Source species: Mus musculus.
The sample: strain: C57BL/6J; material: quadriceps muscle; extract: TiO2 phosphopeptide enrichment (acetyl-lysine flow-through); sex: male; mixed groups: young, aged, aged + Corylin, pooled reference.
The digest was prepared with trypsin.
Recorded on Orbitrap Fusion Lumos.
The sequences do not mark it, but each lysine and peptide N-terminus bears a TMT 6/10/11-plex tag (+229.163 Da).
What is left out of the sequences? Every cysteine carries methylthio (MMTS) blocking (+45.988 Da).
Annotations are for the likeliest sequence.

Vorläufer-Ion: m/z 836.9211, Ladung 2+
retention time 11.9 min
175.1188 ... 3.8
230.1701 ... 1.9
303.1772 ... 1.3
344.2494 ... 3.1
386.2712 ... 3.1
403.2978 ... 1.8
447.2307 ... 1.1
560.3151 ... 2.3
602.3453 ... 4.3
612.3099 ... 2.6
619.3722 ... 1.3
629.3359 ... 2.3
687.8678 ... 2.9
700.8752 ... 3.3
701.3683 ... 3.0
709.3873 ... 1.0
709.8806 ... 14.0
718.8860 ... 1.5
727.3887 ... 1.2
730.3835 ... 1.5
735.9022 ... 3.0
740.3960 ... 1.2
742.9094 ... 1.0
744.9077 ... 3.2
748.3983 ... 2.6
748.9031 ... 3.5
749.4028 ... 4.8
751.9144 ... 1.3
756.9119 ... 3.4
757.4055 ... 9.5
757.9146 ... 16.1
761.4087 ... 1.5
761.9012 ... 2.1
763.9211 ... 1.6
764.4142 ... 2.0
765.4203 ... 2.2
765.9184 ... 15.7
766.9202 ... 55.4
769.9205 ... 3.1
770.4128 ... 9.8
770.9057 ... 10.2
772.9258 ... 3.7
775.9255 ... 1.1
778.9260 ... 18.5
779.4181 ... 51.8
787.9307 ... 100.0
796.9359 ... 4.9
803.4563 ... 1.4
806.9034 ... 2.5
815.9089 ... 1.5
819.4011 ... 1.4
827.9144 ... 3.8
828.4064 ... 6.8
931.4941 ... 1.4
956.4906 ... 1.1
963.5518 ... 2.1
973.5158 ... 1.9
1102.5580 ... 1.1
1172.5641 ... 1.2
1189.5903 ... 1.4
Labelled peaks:
mz,ion
175.12,y_1
230.17,intact tag
303.18,y_2
386.27,b_1
447.23,y_4
560.32,y_5
602.35,b_3
629.34,y_6-H3PO4
700.88,b_11-H3PO4^2
730.38,y_7-H3PO4
787.93,precursor-H3PO4^2
827.91,precursor-H2O^2
828.41,precursor-NH3^2
973.52,y_9-H3PO4
1102.56,y_10-H3PO4
1189.59,y_11-H3PO4
Candidate: RSESRTS[+79.9663]LGSQR
How sure: toss-up
Competing matches: RSES[+79.9663]RTSLGSQR [long shot]; RSESRT[+79.9663]SLGSQR [long shot]
Localization is not certain.
From protein: Junctophilin-2 (Jph2, Q9ET78)
Protein positions: 225-236